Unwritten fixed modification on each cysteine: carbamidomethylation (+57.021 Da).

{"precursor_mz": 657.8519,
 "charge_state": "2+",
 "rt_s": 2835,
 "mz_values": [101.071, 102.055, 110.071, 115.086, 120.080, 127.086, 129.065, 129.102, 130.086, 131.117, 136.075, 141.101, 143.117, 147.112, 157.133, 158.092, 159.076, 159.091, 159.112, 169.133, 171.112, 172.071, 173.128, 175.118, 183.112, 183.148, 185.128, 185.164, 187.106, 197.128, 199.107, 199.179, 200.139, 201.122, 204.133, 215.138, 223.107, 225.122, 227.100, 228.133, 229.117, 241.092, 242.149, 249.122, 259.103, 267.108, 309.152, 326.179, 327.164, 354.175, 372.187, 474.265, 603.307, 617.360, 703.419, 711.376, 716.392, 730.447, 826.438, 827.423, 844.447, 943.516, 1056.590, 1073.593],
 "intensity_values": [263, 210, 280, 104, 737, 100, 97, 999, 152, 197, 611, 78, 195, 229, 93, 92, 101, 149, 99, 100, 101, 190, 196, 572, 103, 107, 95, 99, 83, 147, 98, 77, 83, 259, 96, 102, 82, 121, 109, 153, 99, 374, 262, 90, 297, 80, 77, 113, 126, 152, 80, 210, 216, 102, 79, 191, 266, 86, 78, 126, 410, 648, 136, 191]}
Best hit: GNSIVQLEGLER
Confidence in the match: 0.99
Calculated mass: 1313.6939 Da | Mass error: -3.6 ppm | Explained intensity: 35% | Bonds covered: 8 of 11 | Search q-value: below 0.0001 | Source protein: Sm protein G (PHATRDRAFT_20588, B7G0G4) | Location: 75-86 | Organism: Phaeodactylum tricornutum
Peaks accounted for: 175.118 -> y1, 474.265 -> y4, 603.307 -> y5, 716.392 -> y6, 844.447 -> y7, 943.516 -> y8, 1056.590 -> y9, 172.071 -> b2, 259.103 -> b3, 372.187 -> b4, 158.092 -> y1-17, 826.438 -> y7-18, 827.423 -> y7-17, 241.092 -> b3-18, 354.175 -> b4-18, 101.071 -> Imm-Q, 102.055 -> Imm-E

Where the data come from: This one is from Phaeodactylum tricornutum. Sample details: material: cells. The enzyme used for digestion was trypsin. Mass spectrometer used: Q Exactive Plus.